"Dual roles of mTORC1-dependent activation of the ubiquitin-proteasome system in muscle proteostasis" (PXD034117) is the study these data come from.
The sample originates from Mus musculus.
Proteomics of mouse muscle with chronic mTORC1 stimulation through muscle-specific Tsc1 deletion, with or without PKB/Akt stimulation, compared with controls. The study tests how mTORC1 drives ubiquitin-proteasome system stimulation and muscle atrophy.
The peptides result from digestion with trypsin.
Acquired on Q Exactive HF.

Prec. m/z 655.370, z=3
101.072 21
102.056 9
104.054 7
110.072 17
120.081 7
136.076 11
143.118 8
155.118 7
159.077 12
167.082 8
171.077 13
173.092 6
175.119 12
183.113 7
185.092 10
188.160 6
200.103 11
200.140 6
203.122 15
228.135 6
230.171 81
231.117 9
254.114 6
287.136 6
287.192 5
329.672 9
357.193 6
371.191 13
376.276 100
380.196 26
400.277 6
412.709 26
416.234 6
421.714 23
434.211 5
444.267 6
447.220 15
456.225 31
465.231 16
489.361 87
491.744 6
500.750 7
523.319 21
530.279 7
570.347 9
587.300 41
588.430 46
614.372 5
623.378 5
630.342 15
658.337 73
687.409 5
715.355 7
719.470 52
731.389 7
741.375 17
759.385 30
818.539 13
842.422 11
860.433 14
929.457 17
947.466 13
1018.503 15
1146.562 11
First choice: [TMT6plex]-GEGGGATTSAQVMVIK[TMT6plex] 0.99
Share of listed intensity explained: 68% | Bond coverage: 14 of 15 | Protein match: Methyl-CpG-binding protein 2 (Mecp2, Q9Z2D6) | Position in protein: 234-249 | Taxon: Mus musculus | Precursor neutral mass: 1963.088 Da
Peak assignments:
mz,ion
376.276,y1
489.361,y2
230.171,whole tag
658.337,b6
719.470,y4
588.430,y3
587.300,b5
759.385,b7
101.072,immonium Q
929.457,b9-18
741.375,b7-18
1018.503,b10
203.122,internal VM-28
630.342,a6
860.433,b8
947.466,b9
818.539,y5
159.077,internal SA
200.103,internal AQ
842.422,b8-18
1146.562,b11
102.056,immonium E
231.117,internal VM
530.279,b4
731.389,a7
104.054,immonium M
200.140,internal QV-28
173.092,internal AT
416.234,b2
287.136,internal SAQ
228.135,internal QV
287.192,b1